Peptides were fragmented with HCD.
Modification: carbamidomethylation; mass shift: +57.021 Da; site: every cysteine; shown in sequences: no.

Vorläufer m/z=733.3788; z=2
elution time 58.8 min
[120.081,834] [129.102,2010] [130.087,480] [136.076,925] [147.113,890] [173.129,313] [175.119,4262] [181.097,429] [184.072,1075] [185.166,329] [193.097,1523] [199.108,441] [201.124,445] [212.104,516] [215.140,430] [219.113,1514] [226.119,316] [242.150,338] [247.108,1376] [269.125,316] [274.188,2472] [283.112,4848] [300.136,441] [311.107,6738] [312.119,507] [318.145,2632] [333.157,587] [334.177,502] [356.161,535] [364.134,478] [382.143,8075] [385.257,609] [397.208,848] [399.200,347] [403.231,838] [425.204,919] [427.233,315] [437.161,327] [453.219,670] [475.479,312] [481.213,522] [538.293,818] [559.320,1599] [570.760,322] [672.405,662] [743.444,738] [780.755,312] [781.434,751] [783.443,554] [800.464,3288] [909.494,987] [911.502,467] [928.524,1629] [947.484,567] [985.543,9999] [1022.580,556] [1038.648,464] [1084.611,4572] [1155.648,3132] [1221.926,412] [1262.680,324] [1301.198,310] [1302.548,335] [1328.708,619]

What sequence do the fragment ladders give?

The 2+ precursor at m/z 733.3788 corresponds to a neutral mass of 1464.743 Da.

y series from the C-terminal end, starting value H2O + H+ (19.018):
y1 175.119: +156.101 = R
y2 274.188: +99.069 = V
y3 403.231: +129.043 = E
y(n) 559.320: +156.089 = a gap consistent with R, or G + V
y(n) 672.405: +113.085 = L/I
y(n) 743.444: +71.039 = A
y(n) 800.464: +57.020 = G
y(n) 928.524: +128.060 = Q
y(n) 985.543: +57.019 = G
y(n) 1084.611: +99.068 = V
y(n) 1155.648: +71.037 = A
How far from the last y ion to MH+? 310.10 = a gap consistent with M(+15.99) + Y

b ladder (N-terminus first), start = proton (1.007):
b2 311.107: +310.100 = a gap consistent with M(+15.99) + Y
b3 382.143: +71.036 = A
b4 481.213: +99.070 = V

That gives (310.100 Da)AVGQGAL(156.089 Da)EVR; these steps do not settle the rest. I and L are not distinguished.

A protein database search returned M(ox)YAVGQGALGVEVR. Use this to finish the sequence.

M(ox)Y accounts for the 310.100 gap (calc. 310.099).
GV accounts for the 156.089 gap (calc. 156.090).
Calculated mass 1464.739 Da; observed 1464.743 Da.

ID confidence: 0.99
Annotated peaks:
- y_10, 985.54
- b_3, 382.14
- b_2, 311.11
- a_2, 283.11
- y_11, 1084.61
- y_1, 175.12
- y_8, 800.46
- y_12, 1155.65
- b_3-CH4SO, 318.15
- y_2, 274.19
- y_9, 928.52
- y_5, 559.32
- b_2-CH4SO, 247.11
- imm. Y, 136.08
- y_3, 403.23
- y_7, 743.44
- a_4, 453.22
- y_6, 672.41
- y_8-NH3, 783.44
- b_4, 481.21
- int. YAV, 334.18
- b_3-H2O, 364.13
- y_9-NH3, 911.50
- int. GAL, 242.15